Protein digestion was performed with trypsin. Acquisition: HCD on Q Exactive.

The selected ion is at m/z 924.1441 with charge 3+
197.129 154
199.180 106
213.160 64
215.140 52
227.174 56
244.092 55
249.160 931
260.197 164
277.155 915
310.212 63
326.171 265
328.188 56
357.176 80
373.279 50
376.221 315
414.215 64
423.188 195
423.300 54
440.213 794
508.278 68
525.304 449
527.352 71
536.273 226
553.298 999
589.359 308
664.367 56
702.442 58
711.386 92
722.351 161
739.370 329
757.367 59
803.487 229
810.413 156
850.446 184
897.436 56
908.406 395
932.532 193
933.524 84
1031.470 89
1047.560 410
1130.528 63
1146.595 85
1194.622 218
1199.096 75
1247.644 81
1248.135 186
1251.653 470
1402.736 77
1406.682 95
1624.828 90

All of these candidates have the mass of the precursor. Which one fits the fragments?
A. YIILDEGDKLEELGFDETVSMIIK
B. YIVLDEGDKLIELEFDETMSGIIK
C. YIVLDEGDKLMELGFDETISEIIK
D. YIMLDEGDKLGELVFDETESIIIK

C
b and y ions matched: 4 for A, 7 for B, 15 for C and 10 for D.

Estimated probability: 0.99
Annotation: int TI-H2O at 197.129; int II-CO at 199.180; int IV at 213.160; int TI at 215.140; int II at 227.174; a2 at 249.160; y2 at 260.197; b2 at 277.155; int VLD at 328.188; y3 at 373.279; b3 at 376.221; y5 at 589.359; y6 at 702.442; y7 at 803.487; y8 at 932.532; y9 at 1047.560; b10 at 1146.595; y10 at 1194.622; y22 2+ at 1247.644; y22 2+ isotope at 1248.135; y11 at 1251.653; b12 at 1406.682; y14 at 1624.828